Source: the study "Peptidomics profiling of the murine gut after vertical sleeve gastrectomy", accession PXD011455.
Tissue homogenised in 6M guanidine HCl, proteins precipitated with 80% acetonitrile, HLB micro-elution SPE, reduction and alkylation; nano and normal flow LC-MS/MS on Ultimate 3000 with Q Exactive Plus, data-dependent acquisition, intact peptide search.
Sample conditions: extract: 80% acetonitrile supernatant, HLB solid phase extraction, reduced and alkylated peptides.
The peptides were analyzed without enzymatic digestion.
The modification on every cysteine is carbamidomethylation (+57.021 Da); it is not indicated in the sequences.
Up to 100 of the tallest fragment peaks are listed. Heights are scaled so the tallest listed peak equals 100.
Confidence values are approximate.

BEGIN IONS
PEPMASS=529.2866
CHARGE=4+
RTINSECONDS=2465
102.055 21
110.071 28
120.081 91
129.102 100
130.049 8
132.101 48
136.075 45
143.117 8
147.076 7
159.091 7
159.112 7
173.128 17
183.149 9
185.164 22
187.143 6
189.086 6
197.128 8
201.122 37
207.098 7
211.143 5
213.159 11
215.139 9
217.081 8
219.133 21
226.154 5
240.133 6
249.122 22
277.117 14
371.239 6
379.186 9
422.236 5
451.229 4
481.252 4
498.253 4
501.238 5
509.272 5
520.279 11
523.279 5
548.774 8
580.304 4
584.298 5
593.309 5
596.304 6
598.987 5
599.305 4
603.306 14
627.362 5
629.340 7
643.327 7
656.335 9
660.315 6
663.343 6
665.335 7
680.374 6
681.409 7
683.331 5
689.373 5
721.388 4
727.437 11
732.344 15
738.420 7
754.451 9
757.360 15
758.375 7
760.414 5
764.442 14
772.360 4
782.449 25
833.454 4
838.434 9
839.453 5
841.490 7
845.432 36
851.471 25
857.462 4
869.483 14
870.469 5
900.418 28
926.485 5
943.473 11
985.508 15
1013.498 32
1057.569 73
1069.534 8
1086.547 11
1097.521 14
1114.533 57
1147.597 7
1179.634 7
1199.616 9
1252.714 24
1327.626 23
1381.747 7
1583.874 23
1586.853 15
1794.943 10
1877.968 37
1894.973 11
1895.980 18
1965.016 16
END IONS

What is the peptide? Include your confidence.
{"FEKTHEQLTPLVRSAGTSL": "99%"}

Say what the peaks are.
102.055 (imm E) | 110.071 (imm H) | 120.081 (imm F) | 132.101 (y1+) | 201.122 (y2-H2O+) | 219.133 (y2+) | 249.122 (a2+) | 277.117 (b2+) | 498.253 (b8-H2O++) | 548.774 (b9-H2O++) | 598.987 (b16+++) | 643.327 (b5+) | 772.360 (b6+) | 900.418 (b7+) | 985.508 (a8+) | 1013.498 (b8+) | 1057.569 (precursor++) | 1086.547 (a9+) | 1097.521 (b9-NH3+) | 1114.533 (b9+) | 1794.943 (b16+) | 1877.968 (b17-H2O+) | 1895.980 (b17+) | 1965.016 (b18-H2O+)

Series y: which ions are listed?
y1 and y2.

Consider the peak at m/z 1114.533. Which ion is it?
Ion b9+ is the peak at m/z 1114.533: the first 9 residues (FEKTHEQLT), charge 1+.